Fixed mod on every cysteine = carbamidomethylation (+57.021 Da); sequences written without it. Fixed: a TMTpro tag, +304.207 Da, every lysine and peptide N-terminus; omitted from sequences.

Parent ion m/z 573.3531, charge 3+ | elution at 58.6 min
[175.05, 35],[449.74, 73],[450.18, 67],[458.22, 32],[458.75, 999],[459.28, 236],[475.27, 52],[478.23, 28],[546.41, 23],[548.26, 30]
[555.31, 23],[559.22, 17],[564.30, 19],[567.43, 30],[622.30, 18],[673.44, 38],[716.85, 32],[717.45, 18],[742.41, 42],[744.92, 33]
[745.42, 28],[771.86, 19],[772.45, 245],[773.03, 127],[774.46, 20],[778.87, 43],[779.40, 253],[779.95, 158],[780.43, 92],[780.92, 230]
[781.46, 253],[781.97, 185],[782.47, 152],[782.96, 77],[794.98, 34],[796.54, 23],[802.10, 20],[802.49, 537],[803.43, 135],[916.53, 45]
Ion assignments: 175.05 y1 +R, 916.53 y5, 458.75 y5(2+), 475.27 b2 +GL, 673.44 b4 +VV, 802.49 b5 +E, 772.45 b9(2+), 546.41 a3, 567.43 parent-18(3+), 803.43 b5 iso1
Peptide call: GLVVEPPKDR (90%)
PTMs: only the fixed ones
Molecular formula: C65[13C]14H134N16[15N]4O21
Calculated monoisotopic mass: 1717.0384 Da
Intensity explained: 47%
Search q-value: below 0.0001
Protein: Putative secreted protein (KY5_2393, A0A291Q6R1)
Taxon: Streptomyces formicae
Observed mass: 1717.037 Da
Order not fixed by the main ion series: G1-L2, P6-D9

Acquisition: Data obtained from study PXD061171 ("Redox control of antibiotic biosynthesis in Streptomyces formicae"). The specimen is from Streptomyces formicae. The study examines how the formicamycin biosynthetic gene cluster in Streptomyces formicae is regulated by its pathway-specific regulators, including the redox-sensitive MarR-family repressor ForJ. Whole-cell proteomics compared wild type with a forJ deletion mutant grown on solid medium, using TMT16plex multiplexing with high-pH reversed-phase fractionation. Sample conditions: material: whole-cell biomass; medium: SFM agar; time: 5 days growth. The digestion used trypsin. Spectra were recorded on Orbitrap Eclipse using CID fragmentation. Fragment m/z values are accurate only to about 0.5.